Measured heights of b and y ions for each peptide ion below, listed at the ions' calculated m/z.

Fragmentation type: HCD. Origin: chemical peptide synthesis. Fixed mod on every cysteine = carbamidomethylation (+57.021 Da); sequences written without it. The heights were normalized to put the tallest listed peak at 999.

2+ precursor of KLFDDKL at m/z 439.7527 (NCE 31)
132.102 [307] y1
242.186 [231] b2
260.197 [500] y2
375.224 [500] y3
389.255 [154] b3
490.251 [231] y4
504.282 [307] b4
619.309 [615] b5
637.319 [999] y5
747.404 [192] b6
750.403 [576] y6

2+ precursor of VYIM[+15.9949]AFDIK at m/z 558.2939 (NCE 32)
147.113 [270] y1
260.197 [759] y2
263.139 [989] b2
370.686 [20] y6(2+)
375.224 [160] y3
376.223 [130] b3
427.228 [290] y7(2+)
508.760 [140] y8(2+)
522.292 [180] y4
523.258 [40] b4
593.329 [490] y5
740.365 [889] y6
741.364 [230] b6
853.449 [999] y7
856.391 [30] b7
1016.512 [260] y8

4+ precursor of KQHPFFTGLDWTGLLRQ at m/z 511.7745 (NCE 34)
132.078 [20] b3(3+)
147.076 [190] y1
257.161 [40] b2
265.176 [30] y4(2+)
293.687 [10] y5(2+)
303.178 [110] y2
319.674 [30] b5(2+)
344.211 [30] y6(2+)
393.208 [30] b6(2+)
394.220 [290] b3
416.262 [390] y3
443.732 [40] b7(2+)
472.243 [130] b8(2+)
528.785 [80] b9(2+)
529.346 [200] y4
586.367 [999] y5
633.341 [20] b16(3+)
638.341 [60] b5
639.332 [20] y16(3+)
679.338 [50] b11(2+)
687.415 [310] y6
758.373 [20] b13(2+)
785.409 [60] b6
873.494 [30] y7
886.457 [20] b7
943.478 [50] b8
1056.562 [20] b9
1171.589 [70] b10

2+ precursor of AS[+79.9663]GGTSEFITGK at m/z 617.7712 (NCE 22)
147.113 [100] y1
204.134 [529] y2
239.043 [300] b2
305.182 [999] y3
353.086 [60] b4
418.266 [300] y4
470.243 [50] y9(2+)
565.334 [559] y5
582.253 [80] y11(2+)
694.377 [300] y6
781.409 [929] y7
882.457 [270] y8
930.360 [70] b9
939.478 [300] y9
996.500 [569] y10

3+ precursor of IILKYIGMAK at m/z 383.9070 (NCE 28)
136.075 [40] imm Y
147.113 [120] y1
218.150 [150] y2
227.175 [160] b2
340.259 [10] b3
349.190 [50] y3
405.731 [340] y7(2+)
406.212 [400] y4
462.273 [290] y8(2+)
518.815 [150] y9(2+)
519.296 [300] y5
631.418 [50] b5
682.359 [999] y6
810.454 [470] y7
923.538 [100] y8

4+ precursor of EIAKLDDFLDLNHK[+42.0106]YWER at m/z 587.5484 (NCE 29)
175.119 [60] y1
243.134 [20] b2
304.162 [30] y2
472.574 [20] y10(3+)
480.738 [120] y6(2+)
490.241 [60] y3
537.759 [140] y7(2+)
594.301 [190] y8(2+)
651.815 [999] y9(2+)
653.304 [130] y4
678.674 [30] y15(3+)
702.353 [80] y16(3+)
708.357 [410] y10(2+)
781.891 [60] y11(2+)
785.404 [30] b7
823.410 [100] y5
839.405 [50] y12(2+)
896.918 [30] y13(2+)
932.472 [20] b8
953.460 [80] y14(2+)
960.469 [60] y6
1074.512 [30] y7

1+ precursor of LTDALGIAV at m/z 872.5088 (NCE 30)
189.123 [210] y2
215.139 [130] b2
330.166 [270] b3
401.203 [999] b4
514.287 [220] b5
571.309 [929] b6
684.393 [250] b7

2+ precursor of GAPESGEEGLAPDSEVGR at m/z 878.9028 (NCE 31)
129.066 [20] b2
175.119 [80] y1
226.119 [40] b3
232.140 [90] y2
331.209 [110] y3
355.161 [20] b4
460.251 [40] y4
499.215 [20] b6
547.283 [340] y5
628.257 [30] b7
662.310 [50] y6
701.826 [20] y14(2+)
757.300 [20] b8
759.363 [999] y7
814.874 [460] y16(2+)
830.400 [679] y8
927.405 [40] b10
943.484 [120] y9
998.443 [40] b11
1000.506 [529] y10
1129.548 [290] y11
1258.591 [120] y12
1315.612 [260] y13
1402.645 [320] y14
1531.687 [80] y15

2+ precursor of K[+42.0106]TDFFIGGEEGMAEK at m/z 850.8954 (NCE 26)
147.113 [20] y1
272.160 [240] b2
276.155 [20] y2
347.193 [80] y3
387.187 [270] b3
534.256 [190] b4
535.254 [120] y5
664.297 [80] y6
681.324 [180] b5
793.340 [30] y7
794.408 [130] b6
907.383 [999] y9
1020.467 [579] y10
1167.535 [440] y11
1314.604 [150] y12
1429.630 [280] y13
1530.678 [80] y14